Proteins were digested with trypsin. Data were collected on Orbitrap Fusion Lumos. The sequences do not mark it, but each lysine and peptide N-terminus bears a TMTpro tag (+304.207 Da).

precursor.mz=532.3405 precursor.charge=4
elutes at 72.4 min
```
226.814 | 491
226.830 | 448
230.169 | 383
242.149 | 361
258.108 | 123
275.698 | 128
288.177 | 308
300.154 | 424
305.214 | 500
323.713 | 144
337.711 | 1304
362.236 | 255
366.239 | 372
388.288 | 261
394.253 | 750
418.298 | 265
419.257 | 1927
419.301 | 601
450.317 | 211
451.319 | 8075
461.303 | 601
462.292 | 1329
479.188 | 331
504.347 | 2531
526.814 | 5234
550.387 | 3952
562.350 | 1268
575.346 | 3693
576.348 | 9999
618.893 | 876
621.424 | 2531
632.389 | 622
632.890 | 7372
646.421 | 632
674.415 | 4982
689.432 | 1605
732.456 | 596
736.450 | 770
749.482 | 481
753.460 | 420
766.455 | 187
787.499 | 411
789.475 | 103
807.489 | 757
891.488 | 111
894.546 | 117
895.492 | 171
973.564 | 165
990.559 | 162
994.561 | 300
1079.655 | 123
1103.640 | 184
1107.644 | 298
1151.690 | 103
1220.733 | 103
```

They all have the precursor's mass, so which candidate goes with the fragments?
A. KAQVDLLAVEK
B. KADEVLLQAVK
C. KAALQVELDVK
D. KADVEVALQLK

B fits best. b and y ions matched: 2 for A, 12 for B, 3 for C and 4 for D.

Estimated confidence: high, 99%
Identified fragments: 242.15 (int(LQ)) | 275.70 (y2++) | 305.21 (cleaved tag) | 451.32 (y1+) | 462.29 (b3++) | 526.81 (b4++) | 550.39 (y2+) | 576.35 (b5++) | 621.42 (y3+) | 632.89 (b6++) | 689.43 (b7++) | 732.46 (y4-NH3+) | 749.48 (y4+) | 753.46 (b8++) | 1151.69 (b5+)
Apparently also in the isolation window: GVNVLADAVK, charge 3, m/z 532.00; its peaks: 461.30 (b2+) | 575.35 (b3+) | 674.42 (b4+) | 736.45 (y4+) | 787.50 (b5+) | 807.49 (y5+) | 973.56 (b7+)